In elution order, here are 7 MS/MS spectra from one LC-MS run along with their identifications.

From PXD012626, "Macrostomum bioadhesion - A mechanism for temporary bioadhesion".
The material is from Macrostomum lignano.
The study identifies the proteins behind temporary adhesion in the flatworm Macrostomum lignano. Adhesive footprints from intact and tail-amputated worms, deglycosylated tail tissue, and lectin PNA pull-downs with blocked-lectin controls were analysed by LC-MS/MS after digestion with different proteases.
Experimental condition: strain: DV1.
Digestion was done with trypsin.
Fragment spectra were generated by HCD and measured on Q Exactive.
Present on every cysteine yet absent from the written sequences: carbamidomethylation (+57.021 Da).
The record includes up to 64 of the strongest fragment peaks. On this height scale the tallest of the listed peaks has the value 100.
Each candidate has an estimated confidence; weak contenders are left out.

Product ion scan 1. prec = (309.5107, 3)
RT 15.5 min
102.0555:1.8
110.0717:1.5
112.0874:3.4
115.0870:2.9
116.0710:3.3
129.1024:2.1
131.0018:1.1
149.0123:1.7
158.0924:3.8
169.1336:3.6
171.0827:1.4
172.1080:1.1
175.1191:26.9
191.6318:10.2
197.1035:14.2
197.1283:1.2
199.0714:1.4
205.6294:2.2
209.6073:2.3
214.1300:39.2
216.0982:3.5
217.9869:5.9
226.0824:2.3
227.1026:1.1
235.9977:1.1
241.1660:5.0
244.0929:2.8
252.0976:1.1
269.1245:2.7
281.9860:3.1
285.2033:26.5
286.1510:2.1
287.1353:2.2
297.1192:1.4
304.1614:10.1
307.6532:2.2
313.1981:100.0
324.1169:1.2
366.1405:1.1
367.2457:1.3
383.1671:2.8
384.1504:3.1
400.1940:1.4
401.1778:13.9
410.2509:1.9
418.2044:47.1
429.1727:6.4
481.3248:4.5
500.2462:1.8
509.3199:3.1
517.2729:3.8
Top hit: GRVPVNER, probability 99%
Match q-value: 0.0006
Fragment assignments:
  175.1191 y_1 +R
  304.1614 y_2 +E
  418.2044 y_3 +N
  209.6073 y_3^2
  517.2729 y_4 +V
  214.1300 b_2 +GR
  313.1981 b_3 +V
  410.2509 b_4 +P
  205.6294 b_4^2
  509.3199 b_5 +V
  158.0924 y_1-17
  286.1510 y_2-18
  287.1353 y_2-17
  400.1940 y_3-18
  401.1778 y_3-17
  500.2462 y_4-17
  197.1035 b_2-17
  285.2033 a_3
  481.3248 a_5
  169.1336 int(VP-28)
  197.1283 int(VP)
  216.0982 int(NE-28)
  226.0824 int(NE-18)
  244.0929 int(NE)
  102.0555 Imm-E
  112.0874 Imm-R-17

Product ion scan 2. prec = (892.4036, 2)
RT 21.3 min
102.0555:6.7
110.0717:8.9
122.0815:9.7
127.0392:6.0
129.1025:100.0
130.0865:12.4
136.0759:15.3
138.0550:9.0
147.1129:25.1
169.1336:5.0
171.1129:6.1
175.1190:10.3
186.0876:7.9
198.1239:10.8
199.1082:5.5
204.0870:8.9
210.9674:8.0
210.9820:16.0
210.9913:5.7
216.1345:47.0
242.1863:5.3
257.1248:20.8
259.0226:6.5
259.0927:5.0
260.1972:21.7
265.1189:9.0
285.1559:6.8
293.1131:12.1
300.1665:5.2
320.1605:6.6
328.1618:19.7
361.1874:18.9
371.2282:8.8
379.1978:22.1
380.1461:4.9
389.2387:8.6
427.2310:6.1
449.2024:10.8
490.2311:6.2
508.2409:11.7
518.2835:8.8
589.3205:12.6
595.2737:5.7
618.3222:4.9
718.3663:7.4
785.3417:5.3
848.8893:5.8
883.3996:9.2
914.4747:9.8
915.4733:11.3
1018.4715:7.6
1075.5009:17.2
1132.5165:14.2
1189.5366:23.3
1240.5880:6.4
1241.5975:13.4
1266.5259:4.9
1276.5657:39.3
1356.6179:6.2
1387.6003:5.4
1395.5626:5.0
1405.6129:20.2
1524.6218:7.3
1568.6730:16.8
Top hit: SKYESGGGGGGEEAEEIK, probability 99%
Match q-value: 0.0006
Fragment assignments:
  147.1129 y_1 +K
  260.1972 y_2 +I
  389.2387 y_3 +E
  518.2835 y_4 +E
  589.3205 y_5 +A
  718.3663 y_6 +E
  1018.4715 y_10
  1075.5009 y_11 +G
  1132.5165 y_12 +G
  1189.5366 y_13 +G
  1276.5657 y_14 +S
  1405.6129 y_15 +E
  1568.6730 y_16 +Y
  848.8893 y_17^2 +K
  216.1345 b_2 +SK
  379.1978 b_3 +Y
  508.2409 b_4 +E
  595.2737 b_5 +S
  1266.5259 b_14
  1395.5626 b_15 +E
  1524.6218 b_16 +E
  129.1025 y_1-18
  130.0865 y_1-17
  242.1863 y_2-18
  371.2282 y_3-18
  1387.6003 y_15-18
  198.1239 b_2-18
  199.1082 b_2-17
  361.1874 b_3-18
  490.2311 b_4-18
  883.3996 p-18^2
  259.0927 int(EE)
  265.1189 int(YE-28)
  293.1131 int(YE)
  380.1461 int(YES)
  102.0555 Imm-E
  136.0759 Imm-Y

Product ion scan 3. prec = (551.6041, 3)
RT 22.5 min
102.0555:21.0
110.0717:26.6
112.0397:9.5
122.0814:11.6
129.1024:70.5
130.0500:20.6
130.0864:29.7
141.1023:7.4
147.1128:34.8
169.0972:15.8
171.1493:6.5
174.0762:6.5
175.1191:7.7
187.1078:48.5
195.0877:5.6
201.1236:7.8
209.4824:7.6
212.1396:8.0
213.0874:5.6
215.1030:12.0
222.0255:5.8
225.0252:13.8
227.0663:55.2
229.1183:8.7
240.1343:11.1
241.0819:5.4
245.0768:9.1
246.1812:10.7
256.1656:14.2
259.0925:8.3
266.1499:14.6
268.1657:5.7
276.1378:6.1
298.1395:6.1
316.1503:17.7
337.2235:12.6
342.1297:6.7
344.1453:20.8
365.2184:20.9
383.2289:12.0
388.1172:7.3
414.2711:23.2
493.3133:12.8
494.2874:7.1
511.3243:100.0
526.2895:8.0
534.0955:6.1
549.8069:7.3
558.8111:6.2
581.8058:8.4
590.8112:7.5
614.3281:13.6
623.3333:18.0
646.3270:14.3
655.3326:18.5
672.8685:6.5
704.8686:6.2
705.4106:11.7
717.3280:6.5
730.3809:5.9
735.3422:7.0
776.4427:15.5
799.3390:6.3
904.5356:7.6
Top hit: (ac)-SDVEEM(ox)KAGHPPAVK, probability 99%
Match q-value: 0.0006
Protein: Death-associated protein 1 (A0A1I8HH18)
Fragment assignments:
  147.1128 y_1 +K
  246.1812 y_2 +V
  414.2711 y_4 +PA
  511.3243 y_5 +P
  256.1656 y_5^2
  705.4106 y_7 +GH
  776.4427 y_8 +A
  904.5356 y_9 +K
  526.2895 y_10^2 +M(ox)
  590.8112 y_11^2 +E
  655.3326 y_12^2 +E
  704.8686 y_13^2 +V
  130.0500 b_1 +(ac)-S
  245.0768 b_2 +D
  344.1453 b_3 +V
  129.1024 y_1-18
  130.0864 y_1-17
  494.2874 y_10-64^2
  558.8111 y_11-64^2
  581.8058 y_11-18^2
  623.3333 y_12-64^2
  646.3270 y_12-18^2
  672.8685 y_13-64^2
  227.0663 b_2-18
  102.0555 a_1
  316.1503 a_3
  141.1023 int(PA-28)
  169.0972 int(PA)
  187.1078 int(DV-28)
  195.0877 int(GH)
  201.1236 int(VE-28)
  215.1030 int(DV)
  229.1183 int(VE)
  241.0819 int(EE-18)
  259.0925 int(EE)
  266.1499 int(PPA)
  268.1657 int(PAV)
  276.1378 int(M(ox)K)
  365.2184 int(PPAV)
  110.0717 Imm-H

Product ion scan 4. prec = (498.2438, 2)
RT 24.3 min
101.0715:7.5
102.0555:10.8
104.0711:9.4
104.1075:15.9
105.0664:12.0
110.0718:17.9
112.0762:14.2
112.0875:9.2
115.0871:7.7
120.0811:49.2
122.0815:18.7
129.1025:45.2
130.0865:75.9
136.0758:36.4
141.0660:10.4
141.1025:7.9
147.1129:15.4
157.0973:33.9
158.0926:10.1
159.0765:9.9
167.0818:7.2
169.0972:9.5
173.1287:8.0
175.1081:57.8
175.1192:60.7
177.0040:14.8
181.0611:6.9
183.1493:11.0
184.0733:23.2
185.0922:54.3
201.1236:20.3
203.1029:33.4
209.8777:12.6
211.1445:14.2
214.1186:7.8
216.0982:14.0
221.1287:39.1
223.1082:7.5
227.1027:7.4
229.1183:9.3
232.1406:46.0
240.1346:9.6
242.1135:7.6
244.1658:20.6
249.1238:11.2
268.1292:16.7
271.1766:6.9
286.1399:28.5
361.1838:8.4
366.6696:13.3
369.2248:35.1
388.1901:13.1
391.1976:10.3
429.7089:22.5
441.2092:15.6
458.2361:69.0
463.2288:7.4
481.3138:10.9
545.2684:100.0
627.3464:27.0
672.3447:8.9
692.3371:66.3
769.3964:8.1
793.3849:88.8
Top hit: TTTFSPEGR, probability 99%
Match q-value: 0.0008
Protein: Proteasome subunit alpha type (BOX15_Mlig000340g1, A0A267FAD8)
Fragment assignments:
  175.1192 y_1 +R
  232.1406 y_2 +G
  361.1838 y_3 +E
  458.2361 y_4 +P
  545.2684 y_5 +S
  692.3371 y_6 +F
  793.3849 y_7 +T
  203.1029 b_2 +TT
  158.0926 y_1-17
  441.2092 y_4-17
  388.1901 y_7-18^2
  185.0922 b_2-18
  286.1399 b_3-18
  175.1081 a_2
  221.1287 int(TF-28)
  227.1027 int(PE)
  249.1238 int(TF)
  102.0555 Imm-E
  112.0875 Imm-R-17
  120.0811 Imm-F

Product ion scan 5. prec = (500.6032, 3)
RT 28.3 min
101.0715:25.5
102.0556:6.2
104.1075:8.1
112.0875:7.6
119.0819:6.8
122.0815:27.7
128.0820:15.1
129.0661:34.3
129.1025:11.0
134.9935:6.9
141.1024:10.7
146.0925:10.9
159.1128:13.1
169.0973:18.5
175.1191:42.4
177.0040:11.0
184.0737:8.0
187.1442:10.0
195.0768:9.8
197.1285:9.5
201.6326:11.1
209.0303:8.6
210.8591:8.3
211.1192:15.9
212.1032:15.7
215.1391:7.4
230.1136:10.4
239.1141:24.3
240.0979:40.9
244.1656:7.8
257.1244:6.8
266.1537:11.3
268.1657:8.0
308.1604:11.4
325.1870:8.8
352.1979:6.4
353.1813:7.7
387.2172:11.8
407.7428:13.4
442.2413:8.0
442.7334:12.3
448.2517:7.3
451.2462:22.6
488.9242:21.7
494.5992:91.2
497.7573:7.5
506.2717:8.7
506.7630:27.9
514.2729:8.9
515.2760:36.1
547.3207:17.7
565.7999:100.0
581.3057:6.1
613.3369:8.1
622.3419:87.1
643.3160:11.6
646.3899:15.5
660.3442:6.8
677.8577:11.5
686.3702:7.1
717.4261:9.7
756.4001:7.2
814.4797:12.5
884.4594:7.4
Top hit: QQLTQQLEEARR, probability 99%
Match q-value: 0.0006
Fragment assignments:
  175.1191 y_1 +R
  201.6326 y_3^2 +AR
  266.1537 y_4^2 +E
  660.3442 y_5 +E
  387.2172 y_6^2 +L
  451.2462 y_7^2 +Q
  515.2760 y_8^2 +Q
  565.7999 y_9^2 +T
  622.3419 y_10^2 +L
  686.3702 y_11^2 +Q
  257.1244 b_2 +QQ
  514.2729 y_4-17
  643.3160 y_5-17
  756.4001 y_6-17
  884.4594 y_7-17
  442.2413 y_7-18^2
  442.7334 y_7-17^2
  506.2717 y_8-18^2
  506.7630 y_8-17^2
  613.3369 y_10-18^2
  677.8577 y_11-17^2
  239.1141 b_2-18
  240.0979 b_2-17
  352.1979 b_3-18
  353.1813 b_3-17
  581.3057 b_5-18
  101.0715 a_1
  494.5992 p-18^3
  187.1442 int(LT-28)
  197.1285 int(LT-18)
  212.1032 int(TQ-18)
  215.1391 int(LT)
  230.1136 int(TQ)
  102.0556 Imm-E
  112.0875 Imm-R-17

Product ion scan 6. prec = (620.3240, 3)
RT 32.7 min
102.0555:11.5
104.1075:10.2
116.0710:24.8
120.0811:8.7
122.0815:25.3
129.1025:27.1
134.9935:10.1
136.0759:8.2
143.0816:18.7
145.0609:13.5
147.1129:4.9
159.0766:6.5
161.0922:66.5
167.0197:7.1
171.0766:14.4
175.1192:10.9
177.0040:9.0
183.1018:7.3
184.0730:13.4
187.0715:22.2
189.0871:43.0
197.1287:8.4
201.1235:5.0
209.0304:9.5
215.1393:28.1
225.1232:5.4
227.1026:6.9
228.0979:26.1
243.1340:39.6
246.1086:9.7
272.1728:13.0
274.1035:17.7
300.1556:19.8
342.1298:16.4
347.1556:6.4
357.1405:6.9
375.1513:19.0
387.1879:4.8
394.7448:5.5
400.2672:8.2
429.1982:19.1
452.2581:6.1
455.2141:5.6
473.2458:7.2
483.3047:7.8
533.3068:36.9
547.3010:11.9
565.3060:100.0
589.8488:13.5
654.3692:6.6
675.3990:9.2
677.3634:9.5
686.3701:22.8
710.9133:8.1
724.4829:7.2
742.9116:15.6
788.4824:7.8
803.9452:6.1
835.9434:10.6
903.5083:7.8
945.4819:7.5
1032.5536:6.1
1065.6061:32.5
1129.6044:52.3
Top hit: TSGEIELPEDLKM(ox)KPR, probability 99%
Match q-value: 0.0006
Fragment assignments:
  175.1192 y_1 +R
  272.1728 y_2 +P
  400.2672 y_3 +K
  547.3010 y_4 +M(ox)
  675.3990 y_5 +K
  788.4824 y_6 +L
  394.7448 y_6^2
  903.5083 y_7 +D
  452.2581 y_7^2
  1032.5536 y_8 +E
  1129.6044 y_9 +P
  565.3060 y_9^2
  686.3701 y_11^2 +EL
  742.9116 y_12^2 +I
  835.9434 y_14^2 +GE
  189.0871 b_2 +TS
  246.1086 b_3 +G
  375.1513 b_4 +E
  483.3047 y_4-64
  724.4829 y_6-64
  1065.6061 y_9-64
  533.3068 y_9-64^2
  654.3692 y_11-64^2
  677.3634 y_11-18^2
  710.9133 y_12-64^2
  803.9452 y_14-64^2
  171.0766 b_2-18
  228.0979 b_3-18
  357.1405 b_4-18
  161.0922 a_2
  347.1556 a_4
  145.0609 int(SG)
  159.0766 int(GE-28)
  187.0715 int(GE)
  215.1393 int(EI-28)
  225.1232 int(EI-18)
  227.1026 int(PE)
  243.1340 int(EI)
  274.1035 int(SGE)
  300.1556 int(GEI)
  342.1298 int(PED)
  387.1879 int(SGEI)
  429.1982 int(GEIE)
  455.2141 int(LPED)
  102.0555 Imm-E

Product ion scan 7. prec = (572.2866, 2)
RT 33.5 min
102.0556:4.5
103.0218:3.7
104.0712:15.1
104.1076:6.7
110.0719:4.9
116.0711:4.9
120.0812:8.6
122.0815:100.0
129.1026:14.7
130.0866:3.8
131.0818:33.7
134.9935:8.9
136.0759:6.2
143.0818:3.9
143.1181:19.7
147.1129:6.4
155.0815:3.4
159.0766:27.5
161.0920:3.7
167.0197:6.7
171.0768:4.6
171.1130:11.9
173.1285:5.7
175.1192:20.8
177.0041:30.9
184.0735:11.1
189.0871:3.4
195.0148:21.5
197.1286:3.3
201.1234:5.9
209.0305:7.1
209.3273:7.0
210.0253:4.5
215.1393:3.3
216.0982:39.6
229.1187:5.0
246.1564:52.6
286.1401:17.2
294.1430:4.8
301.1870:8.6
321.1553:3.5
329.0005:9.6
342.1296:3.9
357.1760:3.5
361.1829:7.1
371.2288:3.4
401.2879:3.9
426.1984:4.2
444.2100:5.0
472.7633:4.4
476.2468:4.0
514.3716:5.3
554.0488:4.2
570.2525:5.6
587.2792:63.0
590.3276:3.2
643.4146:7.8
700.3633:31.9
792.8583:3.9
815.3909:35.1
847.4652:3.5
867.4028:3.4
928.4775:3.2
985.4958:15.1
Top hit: SAGLDLPEDAR, probability 99%
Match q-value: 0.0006
Fragment assignments:
  175.1192 y_1 +R
  246.1564 y_2 +A
  361.1829 y_3 +D
  587.2792 y_5 +PE
  294.1430 y_5^2
  700.3633 y_6 +L
  815.3909 y_7 +D
  928.4775 y_8 +L
  985.4958 y_9 +G
  159.0766 b_2 +SA
  216.0982 b_3 +G
  444.2100 b_5 +LD
  570.2525 y_5-17
  426.1984 b_5-18
  131.0818 a_2
  143.1181 int(GL-28)
  171.1130 int(GL)
  201.1234 int(LD-28)
  229.1187 int(LD)
  286.1401 int(GLD)
  342.1296 int(PED)
  357.1760 int(AGLD)
  102.0556 Imm-E